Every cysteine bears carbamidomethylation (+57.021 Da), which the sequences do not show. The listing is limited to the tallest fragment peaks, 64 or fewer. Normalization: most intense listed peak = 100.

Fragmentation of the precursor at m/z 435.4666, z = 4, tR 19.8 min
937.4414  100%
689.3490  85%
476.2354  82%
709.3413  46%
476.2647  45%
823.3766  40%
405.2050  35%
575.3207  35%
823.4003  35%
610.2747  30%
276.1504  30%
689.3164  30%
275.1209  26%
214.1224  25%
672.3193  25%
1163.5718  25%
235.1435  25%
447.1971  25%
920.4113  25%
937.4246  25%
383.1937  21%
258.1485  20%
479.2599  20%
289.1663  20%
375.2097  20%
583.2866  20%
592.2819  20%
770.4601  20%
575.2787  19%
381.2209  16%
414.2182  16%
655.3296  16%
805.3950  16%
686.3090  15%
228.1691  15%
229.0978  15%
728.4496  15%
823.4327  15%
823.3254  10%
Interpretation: HHATYVNNLNVAEEK (0.99)
PTMs: none
Chemical formula: C75H115N23O25
Calculated mass: 1737.8434 Da
Explained intensity: 42%
Bonds covered: 9 of 14
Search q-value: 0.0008
Order taken from the database: A3-Y5, N10-V11, E14-K15
Ions assigned: 258.1485 = y2-H2O+, 275.1209 = b2+, 276.1504 = y2+, 405.2050 = y3+, 476.2354 = y4+, 610.2747 = b5+, 672.3193 = y6-NH3+, 689.3490 = y6+, 709.3413 = b6+, 823.3766 = b7+, 920.4113 = b8-NH3+, 937.4246 = b8+

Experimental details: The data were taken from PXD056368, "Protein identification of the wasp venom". Protease: trypsin. Note that the instrument was TripleTOF 5600+.